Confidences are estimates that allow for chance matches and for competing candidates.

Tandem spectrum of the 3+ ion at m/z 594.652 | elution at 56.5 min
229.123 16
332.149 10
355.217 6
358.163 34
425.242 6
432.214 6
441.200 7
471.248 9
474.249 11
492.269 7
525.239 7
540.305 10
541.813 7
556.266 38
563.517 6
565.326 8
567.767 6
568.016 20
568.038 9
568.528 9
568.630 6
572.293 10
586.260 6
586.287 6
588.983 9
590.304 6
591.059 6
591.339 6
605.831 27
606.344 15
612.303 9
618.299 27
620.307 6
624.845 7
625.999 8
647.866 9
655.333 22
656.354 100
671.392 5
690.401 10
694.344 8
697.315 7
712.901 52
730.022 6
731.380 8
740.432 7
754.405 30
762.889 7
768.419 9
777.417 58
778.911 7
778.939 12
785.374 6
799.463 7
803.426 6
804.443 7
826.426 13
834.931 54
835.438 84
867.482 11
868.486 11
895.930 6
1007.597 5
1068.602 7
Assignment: LDELTETLLVVHM(ox)PR
Conf.: 90%
Next best: none
Mods: oxidation on M13; Molecular formula: C78H132N20O25S; Calculated mass: 1780.9393 Da; Bond coverage: 9 of 14; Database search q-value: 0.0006; Protein match: Antithrombin-III (SERPINC1, P41361); Species: Bos taurus
Fragment matches: 358.163 = b3, 471.248 = b4, 492.269 = y4-CH4SO, 556.266 = y4, 572.293 = b5, 588.983 = prec-NH3+++, 591.339 = y5-CH4SO, 605.831 = y10++, 655.333 = y5, 656.354 = y11++, 690.401 = y6-CH4SO, 712.901 = y12++, 754.405 = y6, 768.419 = y13-H2O++, 777.417 = y13++, 826.426 = y14-NH3++, 834.931 = y14++, 835.438 = y14++ M+1, 867.482 = y7, 868.486 = y7 M+1

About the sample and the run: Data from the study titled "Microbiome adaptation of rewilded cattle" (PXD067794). Sample: Bos taurus. Conditions of this sample: material: feces; setting: rewilded free-ranging herd, forest and coastal foraging; extract: microbial cell protein, in-gel tryptic digest. The proteins underwent trypsin digestion. Instrument of acquisition: timsTOF Pro.